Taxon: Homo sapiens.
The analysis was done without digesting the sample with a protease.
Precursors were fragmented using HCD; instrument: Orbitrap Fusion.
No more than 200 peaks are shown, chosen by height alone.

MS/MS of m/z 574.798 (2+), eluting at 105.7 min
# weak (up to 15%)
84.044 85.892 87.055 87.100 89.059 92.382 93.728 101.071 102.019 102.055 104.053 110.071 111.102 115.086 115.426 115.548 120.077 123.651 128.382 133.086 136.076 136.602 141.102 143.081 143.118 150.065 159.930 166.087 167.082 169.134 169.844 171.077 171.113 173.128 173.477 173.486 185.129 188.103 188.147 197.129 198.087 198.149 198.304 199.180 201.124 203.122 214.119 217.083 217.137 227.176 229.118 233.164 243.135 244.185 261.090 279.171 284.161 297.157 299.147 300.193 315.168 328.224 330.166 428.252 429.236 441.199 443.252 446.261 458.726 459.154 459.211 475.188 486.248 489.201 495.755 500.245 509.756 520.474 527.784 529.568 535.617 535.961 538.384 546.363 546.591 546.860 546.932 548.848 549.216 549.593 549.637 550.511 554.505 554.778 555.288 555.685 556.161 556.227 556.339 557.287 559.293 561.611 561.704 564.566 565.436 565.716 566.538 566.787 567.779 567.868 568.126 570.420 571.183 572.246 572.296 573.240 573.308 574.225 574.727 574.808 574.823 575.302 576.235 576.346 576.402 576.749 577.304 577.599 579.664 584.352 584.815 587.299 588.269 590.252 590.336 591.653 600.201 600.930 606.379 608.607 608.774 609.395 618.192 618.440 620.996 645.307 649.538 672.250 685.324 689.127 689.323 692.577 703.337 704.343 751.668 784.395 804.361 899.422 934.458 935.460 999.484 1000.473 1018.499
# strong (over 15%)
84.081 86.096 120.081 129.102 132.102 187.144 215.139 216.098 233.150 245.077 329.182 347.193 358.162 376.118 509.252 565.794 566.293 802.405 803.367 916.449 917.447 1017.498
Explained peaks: 132.10 (y1+ +I), 233.15 (y2+ +T), 347.19 (y3+ +N), 446.26 (y4+ +V), 577.30 (y5+ +M), 934.46 (y8+ +IDE), 215.14 (b2+ +TL), 328.22 (b3+ +I), 443.25 (b4+ +D), 572.30 (b5+ +E), 703.34 (b6+ +M), 802.41 (b7+ +V), 916.45 (b8+ +N), 1017.50 (b9+ +T), 329.18 (y3-H2O+), 330.17 (y3-NH3+), 428.25 (y4-H2O+), 429.24 (y4-NH3+), 559.29 (y5-H2O+), 689.32 (y6-NH3+), 803.37 (y7-H2O+), 197.13 (b2-H2O+), 685.32 (b6-H2O+), 784.40 (b7-H2O+), 899.42 (b8-NH3+), 999.48 (b9-H2O+), 1000.47 (b9-NH3+), 187.14 (a2+), 565.79 (parent-H2O++), 188.10 (internal-NT-CO), 198.09 (internal-NT-H2O), 199.18 (internal-LI-CO), 201.12 (internal-ID-CO), 214.12 (internal-VN), 216.10 (internal-NT), 217.08 (internal-DE-CO), 227.18 (internal-LI), 229.12 (internal-ID), 245.08 (internal-DE), 261.09 (internal-EM), 297.16 (internal-VNT-H2O), 315.17 (internal-VNT), 358.16 (internal-IDE), 376.12 (internal-DEM), 475.19 (internal-DEMV), 489.20 (internal-IDEM), 84.04 (immonium E-H2O), 86.10 (immonium L/I), 87.06 (immonium N), 102.06 (immonium E), 104.05 (immonium M), 87.10 (immonium L/I M+1), 188.15 (a2+ M+1), 566.29 (parent-H2O++ M+1), 704.34 (b6+ M+1), 917.45 (b8+ M+1), 935.46 (y8+ M+1), 1018.50 (b9+ M+1)
Possible peptides:
* TLIDEMVNTI [secure]
Formula: C49H85N11O18S
Calculated monoisotopic mass: 1147.5795 Da
Explained intensity: 60%
Protein: 2'-5'-oligoadenylate synthase 2 (OAS2, P29728)
Protein positions: 32-41
Protein's organism: Homo sapiens
Neutral mass: 1147.581 Da